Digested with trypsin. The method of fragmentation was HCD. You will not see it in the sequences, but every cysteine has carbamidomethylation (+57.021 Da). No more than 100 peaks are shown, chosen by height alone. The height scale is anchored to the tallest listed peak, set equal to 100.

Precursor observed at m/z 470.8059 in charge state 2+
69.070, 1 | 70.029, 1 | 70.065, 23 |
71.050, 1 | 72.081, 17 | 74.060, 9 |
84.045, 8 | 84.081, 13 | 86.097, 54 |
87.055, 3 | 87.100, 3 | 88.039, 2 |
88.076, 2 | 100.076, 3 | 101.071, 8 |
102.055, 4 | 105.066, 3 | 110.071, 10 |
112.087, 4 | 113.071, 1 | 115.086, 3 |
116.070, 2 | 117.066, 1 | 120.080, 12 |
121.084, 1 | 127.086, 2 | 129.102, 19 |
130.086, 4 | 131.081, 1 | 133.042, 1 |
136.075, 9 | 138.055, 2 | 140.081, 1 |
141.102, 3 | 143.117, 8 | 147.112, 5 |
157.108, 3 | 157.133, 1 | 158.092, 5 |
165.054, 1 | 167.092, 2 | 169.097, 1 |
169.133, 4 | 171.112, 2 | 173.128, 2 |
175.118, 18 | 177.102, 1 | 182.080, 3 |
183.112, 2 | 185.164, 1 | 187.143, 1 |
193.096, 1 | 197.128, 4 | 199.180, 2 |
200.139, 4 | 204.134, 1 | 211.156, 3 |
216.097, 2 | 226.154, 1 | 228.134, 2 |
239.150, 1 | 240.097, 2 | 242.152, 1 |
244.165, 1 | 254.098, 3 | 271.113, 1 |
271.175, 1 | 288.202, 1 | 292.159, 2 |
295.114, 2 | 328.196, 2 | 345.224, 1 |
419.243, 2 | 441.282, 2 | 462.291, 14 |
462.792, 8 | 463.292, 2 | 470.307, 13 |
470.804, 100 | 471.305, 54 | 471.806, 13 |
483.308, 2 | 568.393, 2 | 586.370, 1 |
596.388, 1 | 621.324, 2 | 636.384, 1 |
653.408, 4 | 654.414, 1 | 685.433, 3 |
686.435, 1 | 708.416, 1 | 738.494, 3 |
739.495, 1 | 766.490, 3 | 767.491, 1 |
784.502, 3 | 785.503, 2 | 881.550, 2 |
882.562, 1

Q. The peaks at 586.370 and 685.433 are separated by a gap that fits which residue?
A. The gap comes to 99.063. The residue that fits is valine (V), residue mass 99.068.

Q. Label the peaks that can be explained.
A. 175.118 = y1 +R, 288.202 = y2 +I, 345.224 = y3 +G, 586.370 = y5 +QI, 685.433 = y6 +V, 784.502 = y7 +V, 483.308 = b4, 242.152 = b4++, 596.388 = b5 +I, 653.408 = b6 +G, 766.490 = b7 +I, 157.108 = y1-H2O, 158.092 = y1-NH3, 271.175 = y2-NH3, 328.196 = y3-NH3, 441.282 = y4-NH3, 239.150 = b2-NH3, 636.384 = b6-NH3, 568.393 = a5, 738.494 = a7, 462.291 = parent-NH3++, 470.804 = parent++, 72.081 = imm(V), 84.045 = imm(Q-NH3), 86.097 = imm(L/I), 101.071 = imm(Q), 112.087 = imm(R-NH3), 87.100 = imm(L/I) M+1, 462.792 = parent-NH3++ M+1, 463.292 = parent-NH3++ M+2, 471.305 = parent++ M+1, 471.806 = parent++ M+2, 654.414 = b6 M+1, 686.435 = y6 M+1, 739.495 = a7 M+1, 767.491 = b7 M+1, 785.503 = y7 M+1

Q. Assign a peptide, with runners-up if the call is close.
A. RVVQIGIR [confident]

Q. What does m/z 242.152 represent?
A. That peak, m/z 242.152, is b4++: the first 4 residues (RVVQ), charge 2+.

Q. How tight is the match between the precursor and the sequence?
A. Calc. m/z 470.8062, error -0.6 ppm.

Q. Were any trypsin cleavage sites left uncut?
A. 1, after R1.